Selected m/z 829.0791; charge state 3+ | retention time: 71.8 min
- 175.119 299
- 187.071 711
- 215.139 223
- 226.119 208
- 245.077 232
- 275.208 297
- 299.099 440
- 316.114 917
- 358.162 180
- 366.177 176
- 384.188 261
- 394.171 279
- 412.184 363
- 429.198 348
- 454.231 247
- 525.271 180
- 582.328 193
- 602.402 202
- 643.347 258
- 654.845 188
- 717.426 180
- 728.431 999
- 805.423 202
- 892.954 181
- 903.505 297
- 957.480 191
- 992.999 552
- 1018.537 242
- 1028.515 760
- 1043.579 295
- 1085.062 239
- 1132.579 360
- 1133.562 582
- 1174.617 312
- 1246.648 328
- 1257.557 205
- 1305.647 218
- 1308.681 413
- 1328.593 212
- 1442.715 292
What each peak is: 728.43 y6 | 316.11 b3 | 1028.52 y18++ | 187.07 b2 | 993.00 y17++ | 429.20 b4 | 1174.62 y10 | 275.21 y2 | 1043.58 y9 | 1442.72 y12 | 454.23 internal EVPQ | 1085.06 y19++ | 245.08 internal DE | 215.14 internal TI | 1305.65 y11 | 226.12 internal PQ | 582.33 internal PQLDK | 957.48 y16++ | 892.95 y15++ | 358.16 internal DEL
Likeliest peptide: ADELAAETIQHMMSEVPQLDKK picked at isotope +1
Est. probability: 90%
Modified residues: none; Calculated mass: 2483.2036 Da; Cleavages seen: 12 of 21; Observed mass: 2484.215 Da (M+1 peak)

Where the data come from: The sample material stems from Maribacter sp. MAR_2009_72. Experimental condition: strain: MAR_2009_72 (DSM 29384); material: cells; medium: HaHa_100V with 0.3 g/L casamino acids; treatment: galactose; dose: 2 g/L; time: harvest at OD600 0.25. The proteins had been digested by trypsin. Mass spectrometer Q Exactive HF, fragmentation HCD.